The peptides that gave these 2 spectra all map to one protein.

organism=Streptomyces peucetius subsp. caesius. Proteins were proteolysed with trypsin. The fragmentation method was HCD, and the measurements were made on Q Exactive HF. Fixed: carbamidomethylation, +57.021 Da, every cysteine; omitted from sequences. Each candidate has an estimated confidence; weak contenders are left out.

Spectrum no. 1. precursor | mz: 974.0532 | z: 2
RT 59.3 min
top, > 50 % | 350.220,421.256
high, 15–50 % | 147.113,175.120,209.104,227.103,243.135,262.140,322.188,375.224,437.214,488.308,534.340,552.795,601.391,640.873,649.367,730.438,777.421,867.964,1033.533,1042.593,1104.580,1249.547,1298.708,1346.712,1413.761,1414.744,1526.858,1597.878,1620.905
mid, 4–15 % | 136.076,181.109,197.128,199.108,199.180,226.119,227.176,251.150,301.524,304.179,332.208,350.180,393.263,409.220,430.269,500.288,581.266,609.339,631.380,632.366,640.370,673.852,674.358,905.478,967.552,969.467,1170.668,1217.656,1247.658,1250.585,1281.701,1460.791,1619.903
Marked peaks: 147.113 is y1 +K; 262.140 is y2 +D; 375.224 is y3 +L; 488.308 is y4 +L; 601.391 is y5 +L; 730.438 is y6 +E; 1170.668 is y10; 1298.708 is y11 +Q; 1413.761 is y12 +D; 1526.858 is y13 +L; 1597.878 is y14 +A; 867.964 is y15 2+ +H; 350.220 is b3 +VLH; 421.256 is b4 +A; 534.340 is b5 +L; 649.367 is b6 +D; 777.421 is b7 +Q; 905.478 is b8 +Q; 1033.533 is b9 +Q; 1104.580 is b10 +A; 552.795 is b10 2+; 1217.656 is b11 +I; 609.339 is b11 2+; 1346.712 is b12 +E; 673.852 is b12 2+; 1281.701 is y11-NH3; 640.873 is y11-H2O 2+; 332.208 is b3-H2O; 393.263 is a4; 181.109 is int(HA-CO); 199.180 is int(LL-CO); 209.104 is int(HA); 227.176 is int(LL); 243.135 is int(IE); 251.150 is int(LH); 322.188 is int(LHA); 437.214 is int(HALD); 674.358 is b12 2+ 13C
Candidate: VLHALDQQQAIELLLDK
Probability: 0.99

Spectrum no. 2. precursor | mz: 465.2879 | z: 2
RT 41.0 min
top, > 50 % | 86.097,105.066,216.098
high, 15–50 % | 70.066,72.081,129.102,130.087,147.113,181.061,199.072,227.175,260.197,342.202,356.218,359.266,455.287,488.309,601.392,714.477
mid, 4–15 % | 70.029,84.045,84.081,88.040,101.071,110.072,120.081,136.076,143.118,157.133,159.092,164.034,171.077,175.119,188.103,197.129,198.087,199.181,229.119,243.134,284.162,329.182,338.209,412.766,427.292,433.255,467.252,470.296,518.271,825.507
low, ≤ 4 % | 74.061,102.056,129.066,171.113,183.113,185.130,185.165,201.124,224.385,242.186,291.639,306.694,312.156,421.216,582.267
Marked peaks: 147.113 is y1 +K; 260.197 is y2 +I; 359.266 is y3 +V; 488.309 is y4 +E; 601.392 is y5 +I; 714.477 is y6 +L; 216.098 is b2 +SQ; 329.182 is b3 +L; 129.102 is y1-H2O; 130.087 is y1-NH3; 242.186 is y2-H2O; 470.296 is y4-H2O; 825.507 is y7-NH3; 412.766 is y7-H2O 2+; 198.087 is b2-H2O; 199.072 is b2-NH3; 312.156 is b3-NH3; 188.103 is a2; 199.181 is int(LI-CO); 201.124 is int(EV-CO); 227.175 is int(LI); 229.119 is int(EV); 243.134 is int(IE); 338.209 is int(LIE-H2O); 342.202 is int(IEV); 356.218 is int(LIE); 455.287 is int(LIEV); 72.081 is imm(V); 84.045 is imm(E-H2O); 84.081 is imm(K-NH3); 86.097 is imm(L/I); 101.071 is imm(Q); 102.056 is imm(E)
Candidate: SQLIEVIK
Probability: 0.99

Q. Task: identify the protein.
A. Transcription termination factor Rho (rho, A0ABY6IBZ3).

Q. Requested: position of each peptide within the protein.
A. SQLIEVIK (66-73), VLHALDQQQAIELLLDK (644-660).

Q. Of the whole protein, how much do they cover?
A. Residue count: 25 covered of 686 total (4%).